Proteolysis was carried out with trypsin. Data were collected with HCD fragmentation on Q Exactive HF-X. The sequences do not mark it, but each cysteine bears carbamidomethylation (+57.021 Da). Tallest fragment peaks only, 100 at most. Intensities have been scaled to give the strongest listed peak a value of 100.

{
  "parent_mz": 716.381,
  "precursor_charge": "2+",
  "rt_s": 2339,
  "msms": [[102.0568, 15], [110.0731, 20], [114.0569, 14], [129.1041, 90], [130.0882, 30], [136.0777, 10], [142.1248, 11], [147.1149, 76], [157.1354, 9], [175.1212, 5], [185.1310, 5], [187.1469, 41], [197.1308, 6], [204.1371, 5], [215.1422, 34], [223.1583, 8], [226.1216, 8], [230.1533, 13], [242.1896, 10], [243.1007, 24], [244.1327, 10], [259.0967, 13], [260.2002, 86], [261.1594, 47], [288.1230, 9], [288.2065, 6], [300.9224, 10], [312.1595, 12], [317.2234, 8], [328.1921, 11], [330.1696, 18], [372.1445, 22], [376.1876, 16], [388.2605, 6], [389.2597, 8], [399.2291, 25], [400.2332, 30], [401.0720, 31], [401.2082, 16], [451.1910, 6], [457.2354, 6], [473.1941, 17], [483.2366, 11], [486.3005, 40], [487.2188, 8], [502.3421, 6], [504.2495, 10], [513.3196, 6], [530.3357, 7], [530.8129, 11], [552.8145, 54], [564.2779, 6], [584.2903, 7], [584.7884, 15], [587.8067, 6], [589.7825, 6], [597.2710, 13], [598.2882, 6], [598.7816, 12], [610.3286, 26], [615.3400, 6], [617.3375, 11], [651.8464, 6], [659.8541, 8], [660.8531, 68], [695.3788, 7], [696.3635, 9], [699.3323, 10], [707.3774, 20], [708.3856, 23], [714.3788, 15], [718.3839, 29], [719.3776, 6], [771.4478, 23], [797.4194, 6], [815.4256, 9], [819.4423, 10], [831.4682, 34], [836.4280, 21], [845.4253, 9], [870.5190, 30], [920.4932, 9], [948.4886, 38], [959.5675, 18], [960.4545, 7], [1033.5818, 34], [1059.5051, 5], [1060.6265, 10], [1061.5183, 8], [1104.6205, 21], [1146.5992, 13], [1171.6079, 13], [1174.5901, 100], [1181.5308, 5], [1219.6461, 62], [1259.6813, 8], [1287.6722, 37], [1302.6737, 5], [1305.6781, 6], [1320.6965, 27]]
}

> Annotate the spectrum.
147.1149 = y1 +K, 261.1594 = y2 +N, 376.1876 = y3 +D, 504.2495 = y4 +Q, 617.3375 = y5 +L, 718.3839 = y6 +T, 831.4682 = y7 +L, 959.5675 = y8 +K, 530.8129 = y9++ +T, 659.8541 = y11++ +EE, 114.0569 = b1 +[+42.0106]-A, 243.1007 = b2 +E, 372.1445 = b3 +E, 473.1941 = b4 +T, 714.3788 = b6 +KL, 815.4256 = b7 +T, 1171.6079 = b10 +LQD, 129.1041 = y1-H2O, 130.0882 = y1-NH3, 244.1327 = y2-NH3, 487.2188 = y4-NH3, 696.3635 = b6-H2O, 797.4194 = b7-H2O, 707.3774 = p-H2O++, 102.0568 = imm(E)

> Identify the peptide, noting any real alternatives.
[+42.0106]-AEETKLTLQDNK
How sure: 0.99
Competing matches: none in contention

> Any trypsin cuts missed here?
Yes: after K5 (1 in all).